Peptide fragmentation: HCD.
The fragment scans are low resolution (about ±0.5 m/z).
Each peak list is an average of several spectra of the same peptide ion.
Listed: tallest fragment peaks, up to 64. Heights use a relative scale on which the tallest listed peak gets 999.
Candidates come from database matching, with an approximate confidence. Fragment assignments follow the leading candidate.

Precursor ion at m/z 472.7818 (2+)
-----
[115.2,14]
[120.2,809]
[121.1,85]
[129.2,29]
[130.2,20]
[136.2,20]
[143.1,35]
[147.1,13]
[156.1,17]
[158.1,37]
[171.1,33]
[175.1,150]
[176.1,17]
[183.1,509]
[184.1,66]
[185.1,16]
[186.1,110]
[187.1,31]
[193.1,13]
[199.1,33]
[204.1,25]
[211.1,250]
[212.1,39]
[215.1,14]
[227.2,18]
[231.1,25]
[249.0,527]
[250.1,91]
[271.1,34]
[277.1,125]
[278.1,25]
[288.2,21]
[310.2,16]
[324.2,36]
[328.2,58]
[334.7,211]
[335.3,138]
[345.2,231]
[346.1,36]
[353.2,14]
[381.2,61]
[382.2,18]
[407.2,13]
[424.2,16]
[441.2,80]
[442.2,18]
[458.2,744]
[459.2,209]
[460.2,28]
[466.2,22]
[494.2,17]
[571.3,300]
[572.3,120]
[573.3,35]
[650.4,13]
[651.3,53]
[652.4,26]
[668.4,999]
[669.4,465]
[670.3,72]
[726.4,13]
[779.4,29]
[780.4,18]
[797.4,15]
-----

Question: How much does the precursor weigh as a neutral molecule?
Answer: Taking the proton mass 1.00728 off the m/z and then multiplying by 2 gives 943.549 Da.

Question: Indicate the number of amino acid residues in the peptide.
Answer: It contains 8 residues.

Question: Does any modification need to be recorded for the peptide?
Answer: Nope.

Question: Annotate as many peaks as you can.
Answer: y(1) at 175.1, a(2) at 249.0, y(2)-NH3 at 271.1, b(2) at 277.1, y(2) at 288.2, y(3)-NH3 at 328.2, y(6)++ at 334.7, y(3) at 345.2, y(4)-NH3 at 441.2, y(4)-NH3 M+1 at 442.2, y(4) at 458.2, y(4) M+1 at 459.2, y(5) at 571.3, y(5) M+1 at 572.3, y(6)-NH3 at 651.3, y(6)-NH3 M+1 at 652.4, y(6) at 668.4, y(6) M+1 at 669.4, y(7)-H2O at 779.4

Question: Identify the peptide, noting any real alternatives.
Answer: FEPIIGIR (prob. 99%)

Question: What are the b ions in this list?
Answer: b2.